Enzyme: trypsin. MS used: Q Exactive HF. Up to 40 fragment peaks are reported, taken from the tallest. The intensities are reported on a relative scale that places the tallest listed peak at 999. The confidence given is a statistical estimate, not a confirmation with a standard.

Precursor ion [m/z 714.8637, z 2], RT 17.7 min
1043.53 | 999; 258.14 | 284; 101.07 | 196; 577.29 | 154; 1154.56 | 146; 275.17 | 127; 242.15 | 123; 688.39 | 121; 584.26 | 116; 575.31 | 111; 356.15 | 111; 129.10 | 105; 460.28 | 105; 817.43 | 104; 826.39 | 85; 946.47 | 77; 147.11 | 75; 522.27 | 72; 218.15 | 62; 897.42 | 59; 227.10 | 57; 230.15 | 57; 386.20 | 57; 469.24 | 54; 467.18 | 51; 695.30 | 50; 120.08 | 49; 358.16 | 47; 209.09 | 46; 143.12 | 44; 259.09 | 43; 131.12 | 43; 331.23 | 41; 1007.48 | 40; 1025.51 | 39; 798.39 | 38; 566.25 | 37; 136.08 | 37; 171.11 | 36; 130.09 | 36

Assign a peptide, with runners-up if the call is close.
* SGIQPEELDELAK [0.99]

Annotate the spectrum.
mz,ion
147.11,y1 +K
218.15,y2 +A
331.23,y3 +L
460.28,y4 +E
575.31,y5 +D
688.39,y6 +L
817.43,y7 +E
946.47,y8 +E
1043.53,y9 +P
522.27,y9^2
258.14,b3 +SGI
386.20,b4 +Q
129.10,y1-H2O
130.09,y1-NH3
1154.56,y10-NH3
577.29,y10-H2O^2
230.15,a3
143.12,internal GI-CO
171.11,internal GI
209.09,internal PE-H2O
227.10,internal PE
242.15,internal IQ
259.09,internal EE
356.15,internal PEE
358.16,internal ELD
584.26,internal PEELD
101.07,Q immonium

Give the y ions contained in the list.
y1, y2, y3, y4, y5, y6, y7, y8 and y9.

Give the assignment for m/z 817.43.
For m/z 817.43, the assignment is y7: the last 7 residues (ELDELAK), charge 1+.

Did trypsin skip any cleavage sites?
No missed sites.

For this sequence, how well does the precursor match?
Calc. m/z 714.8645, error -1.1 ppm.